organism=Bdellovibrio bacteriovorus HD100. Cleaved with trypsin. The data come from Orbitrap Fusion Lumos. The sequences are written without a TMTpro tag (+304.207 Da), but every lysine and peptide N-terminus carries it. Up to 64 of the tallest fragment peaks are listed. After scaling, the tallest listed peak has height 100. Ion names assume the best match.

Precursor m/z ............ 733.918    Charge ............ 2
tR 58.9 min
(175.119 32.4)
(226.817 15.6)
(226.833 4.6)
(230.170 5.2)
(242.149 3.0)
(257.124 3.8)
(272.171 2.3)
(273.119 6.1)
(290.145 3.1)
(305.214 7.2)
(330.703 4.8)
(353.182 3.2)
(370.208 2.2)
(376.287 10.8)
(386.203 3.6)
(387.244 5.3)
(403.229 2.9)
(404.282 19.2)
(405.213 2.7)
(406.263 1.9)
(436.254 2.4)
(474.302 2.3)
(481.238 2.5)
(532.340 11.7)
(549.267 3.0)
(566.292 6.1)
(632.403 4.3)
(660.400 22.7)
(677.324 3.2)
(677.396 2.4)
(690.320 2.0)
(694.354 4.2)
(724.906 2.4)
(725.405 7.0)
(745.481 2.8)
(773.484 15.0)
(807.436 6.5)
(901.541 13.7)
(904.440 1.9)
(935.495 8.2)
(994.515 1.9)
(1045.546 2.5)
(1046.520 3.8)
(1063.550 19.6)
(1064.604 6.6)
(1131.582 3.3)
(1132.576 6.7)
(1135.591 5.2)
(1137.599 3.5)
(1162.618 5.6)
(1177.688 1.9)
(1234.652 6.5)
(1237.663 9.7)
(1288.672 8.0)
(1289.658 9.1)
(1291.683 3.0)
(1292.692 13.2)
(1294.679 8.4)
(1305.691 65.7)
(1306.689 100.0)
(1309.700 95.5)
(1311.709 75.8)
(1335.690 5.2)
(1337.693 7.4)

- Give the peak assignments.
  y1 +R 175.119
y2 +D 290.145
y3 +L 403.229
y4 +Y 566.292
y5 +Q 694.354
y6 +I 807.436
y7 +Q 935.495
y8 +Q 1063.550
b1 +V 404.282
b2 +Q 532.340
b3 +Q 660.400
b4 +I 773.484
b5 +Q 901.541
b6 +Y 1064.604
b7 +L 1177.688
y2-NH3 273.119
y3-NH3 386.203
y4-NH3 549.267
y5-NH3 677.324
y8-H2O 1045.546
y8-NH3 1046.520
a1 376.287
a3 632.403
p-H2O(2+) 724.906
p-NH3(2+) 725.405
int. QQI 370.208
int. IQY 405.213
cleaved tag 305.214

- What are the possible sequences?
  1. VQQIQYLDR	near certain, 99%

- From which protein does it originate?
  Alkyl hydroperoxide reductase, subunit F (ahpF, Q6MK91), residues 426 to 434.